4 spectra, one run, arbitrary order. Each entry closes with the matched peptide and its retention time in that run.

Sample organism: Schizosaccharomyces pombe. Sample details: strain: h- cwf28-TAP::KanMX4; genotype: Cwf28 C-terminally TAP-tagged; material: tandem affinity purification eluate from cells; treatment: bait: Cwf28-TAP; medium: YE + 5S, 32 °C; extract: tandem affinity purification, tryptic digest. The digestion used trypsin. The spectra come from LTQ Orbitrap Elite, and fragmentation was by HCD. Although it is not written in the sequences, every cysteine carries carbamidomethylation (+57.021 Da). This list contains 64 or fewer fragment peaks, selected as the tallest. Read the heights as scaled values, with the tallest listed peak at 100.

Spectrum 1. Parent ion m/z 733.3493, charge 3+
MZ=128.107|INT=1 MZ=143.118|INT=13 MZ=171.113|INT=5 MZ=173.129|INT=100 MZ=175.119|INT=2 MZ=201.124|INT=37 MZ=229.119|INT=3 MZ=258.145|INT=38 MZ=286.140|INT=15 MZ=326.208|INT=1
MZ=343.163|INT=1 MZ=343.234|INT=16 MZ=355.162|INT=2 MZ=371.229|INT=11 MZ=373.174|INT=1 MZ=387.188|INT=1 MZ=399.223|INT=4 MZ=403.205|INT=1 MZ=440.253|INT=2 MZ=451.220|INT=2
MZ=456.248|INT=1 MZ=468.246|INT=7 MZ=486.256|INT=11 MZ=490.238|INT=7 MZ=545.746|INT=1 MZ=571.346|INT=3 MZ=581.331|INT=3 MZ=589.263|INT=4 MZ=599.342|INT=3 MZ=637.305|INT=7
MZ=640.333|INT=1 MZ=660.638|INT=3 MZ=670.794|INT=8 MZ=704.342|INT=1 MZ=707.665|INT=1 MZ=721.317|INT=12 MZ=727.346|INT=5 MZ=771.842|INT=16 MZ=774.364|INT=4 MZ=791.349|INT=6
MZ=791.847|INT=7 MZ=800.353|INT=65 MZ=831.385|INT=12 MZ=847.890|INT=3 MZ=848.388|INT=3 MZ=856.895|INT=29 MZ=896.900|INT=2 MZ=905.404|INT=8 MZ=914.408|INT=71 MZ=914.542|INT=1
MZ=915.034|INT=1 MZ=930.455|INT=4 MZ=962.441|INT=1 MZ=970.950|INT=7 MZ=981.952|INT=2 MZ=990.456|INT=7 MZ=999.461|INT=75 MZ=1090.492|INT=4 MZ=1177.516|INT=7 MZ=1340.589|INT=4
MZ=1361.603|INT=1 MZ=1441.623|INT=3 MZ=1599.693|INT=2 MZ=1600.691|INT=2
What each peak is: 143.12 is int(IG-CO), 171.11 is int(IG), 173.13 is a2, 175.12 is y1, 201.12 is b2, 229.12 is int(ID), 258.15 is b3, 286.14 is int(GID), 343.23 is a4, 371.23 is b4, 387.19 is int(DLGT), 399.22 is int(IGID), 403.21 is y3, 468.25 is b5-H2O, 486.26 is b5, 490.24 is y4, 545.75 is y9 2+, 571.35 is a6, 581.33 is b6-H2O, 589.26 is y10 2+, 599.34 is b6, 637.31 is y5, 670.79 is y11 2+, 704.34 is y19 3+, 721.32 is y12 2+, 727.35 is parent-H2O 3+, 771.84 is y13 2+, 774.36 is y6, 791.35 is y14-H2O 2+, 791.85 is y14-H2O 2+ iso1, 800.35 is y14 2+, 831.39 is y7, 847.89 is y15-H2O 2+, 848.39 is y15-NH3 2+, 856.90 is y15 2+, 905.40 is y16-H2O 2+, 914.41 is y16 2+, 930.46 is y8, 962.44 is y17-NH3 2+, 970.95 is y17 2+, 990.46 is y18-H2O 2+, 999.46 is y18 2+, 1090.49 is y9, 1177.52 is y10, 1340.59 is y11, 1441.62 is y12, 1599.69 is y14, 1600.69 is y14 iso1
Possible sequences: {"SIGIDLGTTYSCVGHFSNNR": "confident"}
tR = 55.4 min

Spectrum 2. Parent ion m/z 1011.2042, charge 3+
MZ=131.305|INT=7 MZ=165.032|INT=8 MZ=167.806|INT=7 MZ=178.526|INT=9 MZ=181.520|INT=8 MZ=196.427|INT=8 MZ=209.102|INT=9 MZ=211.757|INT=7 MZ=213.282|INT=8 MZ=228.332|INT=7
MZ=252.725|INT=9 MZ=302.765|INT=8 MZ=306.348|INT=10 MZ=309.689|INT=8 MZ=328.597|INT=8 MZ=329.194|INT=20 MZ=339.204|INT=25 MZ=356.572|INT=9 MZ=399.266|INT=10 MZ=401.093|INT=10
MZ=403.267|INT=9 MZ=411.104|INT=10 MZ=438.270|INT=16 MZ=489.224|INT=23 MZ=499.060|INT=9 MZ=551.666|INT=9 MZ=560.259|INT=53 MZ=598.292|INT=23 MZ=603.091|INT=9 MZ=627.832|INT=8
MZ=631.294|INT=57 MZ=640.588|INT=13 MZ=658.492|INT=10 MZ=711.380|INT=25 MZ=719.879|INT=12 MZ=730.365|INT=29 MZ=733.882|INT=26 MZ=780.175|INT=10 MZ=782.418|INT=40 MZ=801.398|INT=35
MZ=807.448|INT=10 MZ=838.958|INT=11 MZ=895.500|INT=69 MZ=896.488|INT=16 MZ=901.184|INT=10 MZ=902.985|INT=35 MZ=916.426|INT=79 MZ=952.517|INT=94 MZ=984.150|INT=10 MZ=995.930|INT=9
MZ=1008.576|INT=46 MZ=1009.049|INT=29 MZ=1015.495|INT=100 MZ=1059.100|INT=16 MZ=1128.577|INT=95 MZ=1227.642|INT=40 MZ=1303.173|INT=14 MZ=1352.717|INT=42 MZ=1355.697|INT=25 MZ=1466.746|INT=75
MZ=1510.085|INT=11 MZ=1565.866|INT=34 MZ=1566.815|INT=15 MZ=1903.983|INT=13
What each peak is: 209.10 is b2, 329.19 is y3, 339.20 is int(PLQ), 438.27 is int(PLQV), 489.22 is y4, 560.26 is y5, 598.29 is b5, 631.29 is y6, 711.38 is b6, 730.37 is y7, 733.88 is b13 2+, 782.42 is b7, 801.40 is y8, 838.96 is b15 2+, 895.50 is b8, 902.99 is b16 2+, 916.43 is y9, 952.52 is b17 2+, 1008.58 is b9, 1009.05 is b18 2+, 1015.50 is y10, 1128.58 is y11, 1227.64 is y12, 1352.72 is b12, 1355.70 is y13, 1466.75 is b13, 1565.87 is y15
Possible sequences: {"HAFEIIALLTDQNPLQVLVDAVAACGPR": "confident"}
tR = 90.0 min

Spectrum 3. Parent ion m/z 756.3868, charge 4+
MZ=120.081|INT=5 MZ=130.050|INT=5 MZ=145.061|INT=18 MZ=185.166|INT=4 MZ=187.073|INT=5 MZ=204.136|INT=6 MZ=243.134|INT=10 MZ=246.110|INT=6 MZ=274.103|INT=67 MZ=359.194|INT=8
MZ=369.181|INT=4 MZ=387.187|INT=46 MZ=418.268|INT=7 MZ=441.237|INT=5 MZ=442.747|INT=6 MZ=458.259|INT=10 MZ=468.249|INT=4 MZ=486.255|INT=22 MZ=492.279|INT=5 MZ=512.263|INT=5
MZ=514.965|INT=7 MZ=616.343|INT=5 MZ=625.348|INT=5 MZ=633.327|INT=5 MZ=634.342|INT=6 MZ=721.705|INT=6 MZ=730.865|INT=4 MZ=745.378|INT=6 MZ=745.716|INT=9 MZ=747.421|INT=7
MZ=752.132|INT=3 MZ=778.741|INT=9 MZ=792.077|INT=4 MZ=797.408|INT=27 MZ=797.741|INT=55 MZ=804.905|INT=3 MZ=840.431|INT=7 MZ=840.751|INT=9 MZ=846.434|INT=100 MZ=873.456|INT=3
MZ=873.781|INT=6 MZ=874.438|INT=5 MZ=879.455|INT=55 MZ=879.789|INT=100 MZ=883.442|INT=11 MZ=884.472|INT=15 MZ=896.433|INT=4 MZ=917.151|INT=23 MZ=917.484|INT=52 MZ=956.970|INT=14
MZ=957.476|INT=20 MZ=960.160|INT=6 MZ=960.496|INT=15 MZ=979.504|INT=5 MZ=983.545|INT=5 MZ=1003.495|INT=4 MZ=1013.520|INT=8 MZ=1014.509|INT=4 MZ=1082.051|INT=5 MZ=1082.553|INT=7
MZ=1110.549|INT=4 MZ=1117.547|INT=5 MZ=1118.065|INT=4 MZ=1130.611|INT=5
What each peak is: 120.08 is Imm-F, 145.06 is b2, 187.07 is int(GE), 204.14 is y2, 243.13 is int(EL), 246.11 is a3, 274.10 is b3, 359.19 is a4, 369.18 is b4-H2O, 387.19 is b4, 418.27 is y4, 442.75 is y8 2+, 458.26 is a5, 468.25 is b5-H2O, 486.26 is b5, 492.28 is y9 2+, 616.34 is y11 2+, 633.33 is b6, 634.34 is y6, 721.71 is y19 3+, 730.87 is y13 2+, 745.38 is y20 3+, 745.72 is y20 3+ iso1, 747.42 is y7, 752.13 is parent-NH3 4+, 797.41 is y22 3+, 797.74 is y22 3+ iso1, 846.43 is y23 3+, 874.44 is y16-H2O 2+, 879.46 is y24 3+, 879.79 is y24 3+ iso1, 883.44 is y16 2+, 884.47 is y8, 896.43 is b17 2+, 917.15 is y25 3+, 917.48 is y25 3+ iso1, 956.97 is y17 2+, 957.48 is y17 2+ iso1, 960.16 is y26 3+, 960.50 is y26 3+ iso1, 979.50 is b10-H2O, 983.55 is y9, 1013.52 is y18 2+, 1082.05 is y19 2+, 1082.55 is y19 2+ iso1, 1117.55 is y20 2+, 1130.61 is y10
Possible sequences: {"SGELVFGVAHIFASFNDTFVHITDLTGK": "confident"}
tR = 79.4 min

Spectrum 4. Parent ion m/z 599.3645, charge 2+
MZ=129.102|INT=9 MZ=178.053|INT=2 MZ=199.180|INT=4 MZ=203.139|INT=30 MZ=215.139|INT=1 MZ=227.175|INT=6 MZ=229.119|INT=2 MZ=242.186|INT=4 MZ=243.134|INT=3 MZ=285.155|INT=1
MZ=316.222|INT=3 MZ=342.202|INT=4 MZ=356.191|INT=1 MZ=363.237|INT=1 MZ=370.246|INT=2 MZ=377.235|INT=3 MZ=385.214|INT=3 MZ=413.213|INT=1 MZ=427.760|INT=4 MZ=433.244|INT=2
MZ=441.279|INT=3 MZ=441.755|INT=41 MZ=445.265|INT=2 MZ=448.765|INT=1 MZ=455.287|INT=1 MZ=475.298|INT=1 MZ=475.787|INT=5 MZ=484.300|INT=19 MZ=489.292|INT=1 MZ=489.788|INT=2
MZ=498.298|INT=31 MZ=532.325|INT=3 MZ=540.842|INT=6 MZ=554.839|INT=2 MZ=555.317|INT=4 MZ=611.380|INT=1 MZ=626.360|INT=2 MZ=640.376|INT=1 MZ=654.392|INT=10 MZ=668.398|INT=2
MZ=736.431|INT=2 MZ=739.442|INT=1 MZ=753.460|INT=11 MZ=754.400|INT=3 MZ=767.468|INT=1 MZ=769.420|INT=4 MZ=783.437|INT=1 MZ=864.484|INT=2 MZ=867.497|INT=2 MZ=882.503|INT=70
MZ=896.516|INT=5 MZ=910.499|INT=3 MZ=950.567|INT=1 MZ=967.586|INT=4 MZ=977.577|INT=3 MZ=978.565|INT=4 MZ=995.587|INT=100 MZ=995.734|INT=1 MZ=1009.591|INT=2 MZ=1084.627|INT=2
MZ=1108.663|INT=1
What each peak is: 199.18 is int(LI-CO), 203.14 is y2, 215.14 is int(EL-CO), 227.18 is int(LI), 229.12 is int(VE), 242.19 is b2, 243.13 is int(EL), 285.16 is int(AGGV), 316.22 is y3, 342.20 is int(VEL), 370.25 is b3, 377.24 is b8 2+, 433.24 is b9-NH3 2+, 441.28 is b4, 441.76 is b9 2+, 445.27 is y4, 455.29 is int(VELI), 489.29 is b10-H2O 2+, 489.79 is b10-NH3 2+, 498.30 is b5, 554.84 is b11 2+, 654.39 is b7, 736.43 is b8-NH3, 753.46 is b8, 864.48 is b9-H2O, 882.50 is b9, 967.59 is a10, 977.58 is b10-H2O, 978.57 is b10-NH3, 995.59 is b10, 1084.63 is y11, 1108.66 is b11
Possible sequences: {"IKQAGGVVELIA": "confident"}
tR = 53.5 min